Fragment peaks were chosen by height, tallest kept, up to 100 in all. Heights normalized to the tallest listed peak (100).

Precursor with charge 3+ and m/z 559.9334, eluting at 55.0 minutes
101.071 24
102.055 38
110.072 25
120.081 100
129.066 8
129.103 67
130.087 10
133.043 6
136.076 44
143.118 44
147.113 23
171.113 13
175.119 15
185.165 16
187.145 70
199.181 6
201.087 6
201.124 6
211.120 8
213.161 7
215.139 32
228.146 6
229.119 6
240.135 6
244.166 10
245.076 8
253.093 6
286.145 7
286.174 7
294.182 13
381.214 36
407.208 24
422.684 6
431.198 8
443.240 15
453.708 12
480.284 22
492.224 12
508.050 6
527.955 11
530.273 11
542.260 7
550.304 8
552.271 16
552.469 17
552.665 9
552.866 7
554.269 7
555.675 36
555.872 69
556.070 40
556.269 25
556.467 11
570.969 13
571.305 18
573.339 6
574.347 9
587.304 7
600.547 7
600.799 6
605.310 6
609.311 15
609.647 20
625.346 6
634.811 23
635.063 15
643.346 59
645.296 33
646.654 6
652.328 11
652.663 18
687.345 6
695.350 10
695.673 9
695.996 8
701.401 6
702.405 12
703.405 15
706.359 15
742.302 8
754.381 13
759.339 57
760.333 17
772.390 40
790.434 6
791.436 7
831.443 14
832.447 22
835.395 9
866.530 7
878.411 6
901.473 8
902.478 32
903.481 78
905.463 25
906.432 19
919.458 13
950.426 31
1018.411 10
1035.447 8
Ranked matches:
1) ARSQSDNFEYVSFK | near certain, 99%
Modifications: none | Elemental formula: C74H108N20O25 | Calculated monoisotopic mass: 1676.7794 Da | Share of listed intensity explained: 35% | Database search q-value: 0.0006 | Order not fixed by the main ion series: A1-R2, S3-Q4
Ions assigned:
immonium Q	101.071
immonium E	102.055
immonium F	120.081
y1-H2O	129.103
y1-NH3	130.087
immonium Y	136.076
y1	147.113
b2-NH3	211.120
b2	228.146
y2	294.182
y3	381.214
b4	443.240
b8²⁺	453.708
y4	480.284
b5	530.273
y5	643.346
b6	645.296
y6-H2O	754.381
b7	759.339
y6	772.390
y7	919.458
b9	1035.447

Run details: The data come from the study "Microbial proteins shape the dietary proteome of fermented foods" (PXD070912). Sample details: material: tempeh; extract: SDS lysate, S-Trap tryptic peptides. Cleavage enzyme: trypsin. Spectra were acquired by HCD fragmentation; the instrument was Orbitrap Exploris 480.